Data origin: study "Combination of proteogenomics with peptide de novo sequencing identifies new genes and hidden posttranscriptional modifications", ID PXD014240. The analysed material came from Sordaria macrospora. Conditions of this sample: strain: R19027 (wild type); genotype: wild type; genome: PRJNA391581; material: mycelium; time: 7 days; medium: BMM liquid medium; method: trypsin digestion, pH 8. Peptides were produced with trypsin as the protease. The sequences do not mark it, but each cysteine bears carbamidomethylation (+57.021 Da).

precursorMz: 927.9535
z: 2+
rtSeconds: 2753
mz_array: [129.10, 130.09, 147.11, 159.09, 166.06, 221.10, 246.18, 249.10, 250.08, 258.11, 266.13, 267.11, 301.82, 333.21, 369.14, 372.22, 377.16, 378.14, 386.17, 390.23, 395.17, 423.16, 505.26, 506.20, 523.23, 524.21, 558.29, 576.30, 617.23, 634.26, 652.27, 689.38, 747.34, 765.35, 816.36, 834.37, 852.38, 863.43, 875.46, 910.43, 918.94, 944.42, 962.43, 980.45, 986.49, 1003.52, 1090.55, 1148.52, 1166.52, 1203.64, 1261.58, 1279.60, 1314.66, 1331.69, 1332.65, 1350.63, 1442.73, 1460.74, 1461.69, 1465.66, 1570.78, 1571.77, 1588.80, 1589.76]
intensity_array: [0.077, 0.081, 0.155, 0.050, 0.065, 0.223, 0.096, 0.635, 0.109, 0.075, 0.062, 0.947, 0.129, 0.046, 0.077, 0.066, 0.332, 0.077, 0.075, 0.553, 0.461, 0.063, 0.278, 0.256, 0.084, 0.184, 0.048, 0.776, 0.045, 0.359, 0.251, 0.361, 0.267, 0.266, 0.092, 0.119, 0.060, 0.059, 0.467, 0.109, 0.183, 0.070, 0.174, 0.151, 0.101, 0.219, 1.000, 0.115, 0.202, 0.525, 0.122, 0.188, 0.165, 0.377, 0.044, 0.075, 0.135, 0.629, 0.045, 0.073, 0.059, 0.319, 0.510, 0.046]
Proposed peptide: EHQEQLSQWIADGSVK (prob. 0.99)
Mods: none
Elemental formula: C80H123N23O28
Theoretical neutral mass: 1853.8908 Da
Cleavages seen: 15 of 15
Species: Sordaria macrospora
Order taken from the database: none
Peak identities:
147.11: y1 +K
246.18: y2 +V
333.21: y3 +S
390.23: y4 +G
505.26: y5 +D
576.30: y6 +A
689.38: y7 +I
875.46: y8 +W
1003.52: y9 +Q
1090.55: y10 +S
1203.64: y11 +L
1331.69: y12 +Q
1460.74: y13 +E
1588.80: y14 +Q
863.43: y15++ +H
267.11: b2 +EH
395.17: b3 +Q
524.21: b4 +E
652.27: b5 +Q
765.35: b6 +L
852.38: b7 +S
980.45: b8 +Q
1166.52: b9 +W
1279.60: b10 +I
1350.63: b11 +A
1465.66: b12 +D
130.09: y1-NH3
372.22: y4-H2O
558.29: y6-H2O
986.49: y9-NH3
1314.66: y12-NH3
1442.73: y13-H2O
1570.78: y14-H2O
1571.77: y14-NH3
249.10: b2-H2O
377.16: b3-H2O
378.14: b3-NH3
506.20: b4-H2O
634.26: b5-H2O
747.34: b6-H2O
834.37: b7-H2O
962.43: b8-H2O
1148.52: b9-H2O
1332.65: b11-H2O
918.94: precursor-H2O++
258.11: internal-QE
266.13: internal-HQ
386.17: internal-QEQ
523.23: internal-HQEQ
159.09: imm W